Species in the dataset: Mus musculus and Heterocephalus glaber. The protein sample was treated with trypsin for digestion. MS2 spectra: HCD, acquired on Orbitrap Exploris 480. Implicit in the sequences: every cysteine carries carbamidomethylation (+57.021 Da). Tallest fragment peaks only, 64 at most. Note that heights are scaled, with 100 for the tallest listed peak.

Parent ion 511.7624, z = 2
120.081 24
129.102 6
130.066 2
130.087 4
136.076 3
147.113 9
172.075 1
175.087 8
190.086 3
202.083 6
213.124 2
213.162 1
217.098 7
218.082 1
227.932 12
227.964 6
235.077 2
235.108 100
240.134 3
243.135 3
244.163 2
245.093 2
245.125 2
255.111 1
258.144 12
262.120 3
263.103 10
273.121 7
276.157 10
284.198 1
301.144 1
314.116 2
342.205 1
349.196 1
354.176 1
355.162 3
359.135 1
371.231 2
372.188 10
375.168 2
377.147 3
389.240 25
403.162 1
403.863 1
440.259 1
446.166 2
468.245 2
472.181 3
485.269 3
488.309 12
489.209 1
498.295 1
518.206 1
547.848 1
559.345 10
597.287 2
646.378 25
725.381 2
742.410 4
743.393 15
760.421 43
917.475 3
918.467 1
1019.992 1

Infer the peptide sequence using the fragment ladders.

Since the precursor at m/z 511.7624 has charge 2+, its neutral mass is 1021.510 Da.

y ions in order from the C-terminus, measured from water plus a proton (19.018):
y1 147.113: +128.095 = K
y2 276.157: +129.044 = E
y3 389.240: +113.083 = L/I
y4 488.309: +99.069 = V
y5 559.345: +71.036 = A
y6 646.378: +87.033 = S
y7 760.421: +114.043 = N
Step from the last y ion to MH+: 262.10 = perhaps D + F, or M + M (order unknown)

Here is the b series, read from the N-terminus and starting from a proton (1.007):
b2 263.103: +262.096 = perhaps D + F, or M + M (order unknown)
b3 377.147: +114.044 = N

These singly charged ions give only part of the sequence: [262.096 Da]NSAVLEK. Read L as L or I.

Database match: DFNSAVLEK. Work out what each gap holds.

262.096 = DF (calculated 262.095)
The peptide's calculated mass is 1021.508 Da.

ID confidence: confident, 99%
Labelled peaks:
- 147.11: y1
- 276.16: y2
- 389.24: y3
- 488.31: y4
- 559.35: y5
- 646.38: y6
- 760.42: y7
- 263.10: b2
- 377.15: b3
- 129.10: y1-H2O
- 130.09: y1-NH3
- 258.14: y2-H2O
- 371.23: y3-H2O
- 742.41: y7-H2O
- 743.39: y7-NH3
- 245.09: b2-H2O
- 359.14: b3-H2O
- 446.17: b4-H2O
- 235.11: a2
- 202.08: int(NS)
- 213.16: int(VL)
- 243.14: int(LE)
- 255.11: int(NSA-H2O)
- 262.12: int(FN)
- 273.12: int(NSA)
- 284.20: int(AVL)
- 342.21: int(VLE)
- 372.19: int(NSAV)
- 120.08: imm. F